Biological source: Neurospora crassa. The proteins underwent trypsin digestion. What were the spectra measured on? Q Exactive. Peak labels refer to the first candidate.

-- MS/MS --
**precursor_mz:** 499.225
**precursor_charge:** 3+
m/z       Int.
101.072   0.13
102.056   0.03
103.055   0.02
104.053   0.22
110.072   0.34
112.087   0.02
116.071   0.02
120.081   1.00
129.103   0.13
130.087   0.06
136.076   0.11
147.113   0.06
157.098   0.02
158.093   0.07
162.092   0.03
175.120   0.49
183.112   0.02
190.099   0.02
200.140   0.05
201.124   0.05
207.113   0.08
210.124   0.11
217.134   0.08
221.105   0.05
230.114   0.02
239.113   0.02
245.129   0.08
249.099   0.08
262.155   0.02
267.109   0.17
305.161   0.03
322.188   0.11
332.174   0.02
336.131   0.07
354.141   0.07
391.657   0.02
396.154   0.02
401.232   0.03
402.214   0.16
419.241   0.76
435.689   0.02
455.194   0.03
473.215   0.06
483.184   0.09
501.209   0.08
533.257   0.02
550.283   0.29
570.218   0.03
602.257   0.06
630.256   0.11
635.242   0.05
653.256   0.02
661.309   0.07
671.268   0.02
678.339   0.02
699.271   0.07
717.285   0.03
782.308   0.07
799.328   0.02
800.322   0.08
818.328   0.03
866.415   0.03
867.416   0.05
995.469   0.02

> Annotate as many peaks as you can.
120.081 = imm F, 419.241 = y3, 175.120 = y1, 110.072 = imm H, 550.283 = y4, 104.053 = imm M, 267.109 = internal EH, 402.214 = y3-17, 101.072 = imm Q, 210.124 = y3(2+), 630.256 = b5, 322.188 = y2, 483.184 = internal SEHE, 245.129 = internal PF, 800.322 = b7-18, 501.209 = b4, 249.099 = internal EH-18, 217.134 = internal PF-28, 207.113 = a2, 158.093 = y1-17, 661.309 = y5-17, 699.271 = b6-18, 354.141 = internal SEH, 336.131 = internal SEH-18, 473.215 = a4, 602.257 = a5, 102.056 = imm E, 717.285 = b6, 305.161 = y2-17, 818.328 = b7, 866.415 = y7, 401.232 = y3-18, 995.469 = y8, 678.339 = y5, 533.257 = y4-17, 230.114 = internal TQ, 112.087 = imm R-17, 396.154 = internal EHE, 239.113 = internal EH-28

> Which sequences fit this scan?
FSEHESTQMPFR
Confidence in the match: 0.99

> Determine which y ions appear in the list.
y1, y2, y3, y4, y5, y7 and y8.

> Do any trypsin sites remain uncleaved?
None.